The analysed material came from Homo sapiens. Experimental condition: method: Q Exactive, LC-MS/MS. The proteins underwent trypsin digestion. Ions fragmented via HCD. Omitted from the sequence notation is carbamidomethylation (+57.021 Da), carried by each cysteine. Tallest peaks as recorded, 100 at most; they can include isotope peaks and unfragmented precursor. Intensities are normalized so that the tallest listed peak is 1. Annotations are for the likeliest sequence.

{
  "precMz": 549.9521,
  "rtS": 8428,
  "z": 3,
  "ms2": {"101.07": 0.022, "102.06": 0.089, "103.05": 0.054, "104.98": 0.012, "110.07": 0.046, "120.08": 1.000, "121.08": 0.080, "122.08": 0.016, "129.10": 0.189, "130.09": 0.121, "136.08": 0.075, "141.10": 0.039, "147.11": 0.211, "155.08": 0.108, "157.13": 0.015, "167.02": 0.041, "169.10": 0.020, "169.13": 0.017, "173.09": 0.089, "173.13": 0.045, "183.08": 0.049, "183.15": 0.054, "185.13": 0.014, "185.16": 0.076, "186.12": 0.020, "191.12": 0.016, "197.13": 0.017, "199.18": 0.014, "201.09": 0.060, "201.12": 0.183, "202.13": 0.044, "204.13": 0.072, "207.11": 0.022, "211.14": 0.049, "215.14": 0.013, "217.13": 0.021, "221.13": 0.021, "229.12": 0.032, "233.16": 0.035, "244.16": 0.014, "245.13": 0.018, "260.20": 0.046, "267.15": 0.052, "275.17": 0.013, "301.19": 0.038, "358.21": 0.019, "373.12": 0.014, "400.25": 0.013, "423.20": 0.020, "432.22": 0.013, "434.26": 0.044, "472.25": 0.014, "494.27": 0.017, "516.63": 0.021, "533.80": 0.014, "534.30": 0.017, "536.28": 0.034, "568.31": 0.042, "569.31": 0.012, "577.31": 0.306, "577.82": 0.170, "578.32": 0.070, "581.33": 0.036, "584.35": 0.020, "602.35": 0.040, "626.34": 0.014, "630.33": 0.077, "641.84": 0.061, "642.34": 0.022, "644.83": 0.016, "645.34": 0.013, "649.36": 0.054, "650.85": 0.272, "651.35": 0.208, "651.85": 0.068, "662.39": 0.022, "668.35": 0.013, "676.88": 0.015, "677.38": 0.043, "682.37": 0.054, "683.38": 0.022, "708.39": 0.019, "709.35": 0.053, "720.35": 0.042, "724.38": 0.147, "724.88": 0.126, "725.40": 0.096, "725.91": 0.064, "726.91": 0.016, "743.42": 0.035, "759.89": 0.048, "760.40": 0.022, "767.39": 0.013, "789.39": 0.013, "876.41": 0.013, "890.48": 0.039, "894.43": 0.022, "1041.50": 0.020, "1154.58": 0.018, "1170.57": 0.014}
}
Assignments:
m/z 147.11: y1
m/z 260.20: y2
m/z 434.26: y4
m/z 581.33: y5
m/z 682.37: y6
m/z 533.80: y9^2
m/z 577.31: y10^2
m/z 650.85: y11^2
m/z 724.38: y12^2
m/z 759.89: y13^2
m/z 201.09: b2
m/z 129.10: y1-H2O
m/z 130.09: y1-NH3
m/z 568.31: y10-H2O^2
m/z 641.84: y11-H2O^2
m/z 183.08: b2-H2O
m/z 720.35: b6-H2O
m/z 102.06: a1
m/z 173.09: a2
m/z 173.13: int. SL-CO
m/z 201.12: int. SL
m/z 229.12: int. VE
m/z 120.08: immonium F
m/z 121.08: immonium F M+1
m/z 202.13: int. SL M+1
m/z 534.30: y9^2 M+1
m/z 577.82: y10^2 M+1
m/z 578.32: y10^2 M+2
m/z 642.34: y11-H2O^2 M+1
m/z 651.35: y11^2 M+1
m/z 651.85: y11^2 M+2
m/z 724.88: y12^2 M+1
Proposed peptide: EAFFSRVETFSSLK
ID confidence: very strong
Chemical formula: C76H114N18O23
Calculated mass: 1646.8304 Da
Mass error: +2.5 ppm
Bond coverage: 10 of 13
Protein match: Zinc finger C3HC-type protein 1 (ZC3HC1, Q86WB0)
Protein positions: 76-89
Taxon: Homo sapiens
Neutral mass: 1646.834 Da